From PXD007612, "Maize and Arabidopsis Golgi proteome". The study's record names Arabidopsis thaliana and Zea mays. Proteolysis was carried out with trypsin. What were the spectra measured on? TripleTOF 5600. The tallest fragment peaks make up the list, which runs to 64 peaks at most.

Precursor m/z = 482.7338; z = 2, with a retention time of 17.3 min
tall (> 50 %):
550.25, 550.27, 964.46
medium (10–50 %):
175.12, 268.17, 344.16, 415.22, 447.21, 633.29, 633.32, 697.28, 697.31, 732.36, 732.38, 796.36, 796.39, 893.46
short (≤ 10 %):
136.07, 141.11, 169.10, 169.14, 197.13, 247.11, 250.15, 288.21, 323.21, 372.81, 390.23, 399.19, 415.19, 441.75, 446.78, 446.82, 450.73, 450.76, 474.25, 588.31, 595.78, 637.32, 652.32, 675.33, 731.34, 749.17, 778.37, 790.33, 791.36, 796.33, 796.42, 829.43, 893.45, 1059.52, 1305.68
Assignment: APVM[Oxidation]PYDR, probability 0.99
Modifications: oxidation on M4 | Molecular formula: C42H65N11O13S | Theoretical neutral mass: 963.4484 Da | Precursor error: +4.8 ppm | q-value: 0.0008
Annotation:
a_2	141.11
b_2	169.10
y_1	175.12
b_3-H2O	250.15
b_3	268.17
int PVM[Oxidation]	344.16
b_4	415.19
y_7-CH4SO++	415.22
y_7++	447.21
parent-CH4SO++	450.73
y_4	550.25
b_6	675.33
y_5	697.31
y_6-CH4SO	732.38
y_6-H2O	778.37
b_7	790.33
y_6	796.36
y_7-CH4SO	829.43
y_7	893.45
parent	964.46